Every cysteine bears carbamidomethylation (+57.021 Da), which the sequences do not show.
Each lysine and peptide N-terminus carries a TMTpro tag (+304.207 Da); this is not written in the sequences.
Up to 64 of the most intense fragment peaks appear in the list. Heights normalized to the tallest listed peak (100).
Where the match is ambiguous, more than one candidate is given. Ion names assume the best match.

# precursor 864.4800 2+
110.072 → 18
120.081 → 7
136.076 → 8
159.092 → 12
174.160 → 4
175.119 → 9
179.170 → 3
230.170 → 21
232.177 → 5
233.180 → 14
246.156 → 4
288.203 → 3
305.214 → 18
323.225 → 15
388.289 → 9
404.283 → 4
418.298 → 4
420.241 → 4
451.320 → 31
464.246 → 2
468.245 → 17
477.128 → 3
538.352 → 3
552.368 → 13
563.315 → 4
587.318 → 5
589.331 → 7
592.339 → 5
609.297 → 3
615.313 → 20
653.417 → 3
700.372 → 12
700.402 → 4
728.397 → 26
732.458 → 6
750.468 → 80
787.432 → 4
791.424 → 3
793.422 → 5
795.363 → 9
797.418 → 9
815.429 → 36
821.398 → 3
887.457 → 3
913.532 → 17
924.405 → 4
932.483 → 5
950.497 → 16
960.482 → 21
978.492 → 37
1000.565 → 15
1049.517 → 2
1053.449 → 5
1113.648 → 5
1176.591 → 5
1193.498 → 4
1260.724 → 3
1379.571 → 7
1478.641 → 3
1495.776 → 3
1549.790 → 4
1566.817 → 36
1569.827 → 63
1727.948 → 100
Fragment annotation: 120.081 -> Imm-F; 136.076 -> Imm-Y; 305.214 -> intact tag; 451.320 -> y1; 468.245 -> b1; 552.368 -> y2; 587.318 -> a2; 615.313 -> b2; 653.417 -> y3; 700.402 -> a3; 728.397 -> b3; 732.458 -> y4-H2O; 750.468 -> y4; 787.432 -> a4; 797.418 -> b4-H2O; 815.429 -> b4; 913.532 -> y5; 950.497 -> a5; 960.482 -> b5-H2O; 978.492 -> b5; 1000.565 -> y6; 1113.648 -> y7; 1176.591 -> b7; 1260.724 -> y8; 1727.948 -> precursor
Top candidate: M[Dioxidation]FLSYPTTK, probability 90%
Modified residues: dioxidation on M1 | Explained intensity: 61% | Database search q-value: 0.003 | From protein: Hemoglobin subunit alpha-A-like (LOC103065867, A0A9F2MWP2) | Position in protein: 33-41 | Organism: Python bivittatus | Observed mass: 1726.945 Da | Order not fixed by the main ion series: none

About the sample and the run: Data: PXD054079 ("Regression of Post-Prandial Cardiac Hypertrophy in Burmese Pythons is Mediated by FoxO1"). The analysed material came from Python bivittatus. Sample conditions: material: heart ventricle tissue; mixed: pooled feeding timepoints (TMT multiplex). Peptides were generated by digestion with trypsin. Recorded on Q Exactive HF-X. Multiply charged fragments may be listed at their singly charged m/z, since the data were charge-deconvoluted.